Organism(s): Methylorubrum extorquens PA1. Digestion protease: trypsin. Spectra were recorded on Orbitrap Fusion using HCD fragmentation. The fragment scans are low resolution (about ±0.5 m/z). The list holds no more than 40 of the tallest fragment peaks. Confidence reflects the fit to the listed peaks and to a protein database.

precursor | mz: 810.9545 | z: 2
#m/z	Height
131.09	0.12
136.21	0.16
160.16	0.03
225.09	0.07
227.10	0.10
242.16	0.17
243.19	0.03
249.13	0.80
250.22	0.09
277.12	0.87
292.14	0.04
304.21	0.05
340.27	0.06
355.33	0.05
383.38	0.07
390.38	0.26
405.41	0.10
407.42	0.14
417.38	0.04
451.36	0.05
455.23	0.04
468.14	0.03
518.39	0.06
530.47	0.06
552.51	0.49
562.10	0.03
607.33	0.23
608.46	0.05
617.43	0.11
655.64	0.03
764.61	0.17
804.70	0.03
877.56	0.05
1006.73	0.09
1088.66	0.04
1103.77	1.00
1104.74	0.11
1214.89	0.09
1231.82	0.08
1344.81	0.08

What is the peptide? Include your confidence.
YILQPEIFSILER
Confidence: high, 99%

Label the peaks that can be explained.
a2 = 249.13, b2 = 277.12, y2 = 304.21, b3 = 390.38, y3 = 417.38, b4 = 518.39, y4 = 530.47, y9^2+ = 552.51, y5 = 617.43, y6 = 764.61, y7 = 877.56, y8 = 1006.73, y9 = 1103.77, y9 isotope = 1104.74, y10 = 1231.82, y11 = 1344.81

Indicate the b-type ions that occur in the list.
b2, b3 and b4.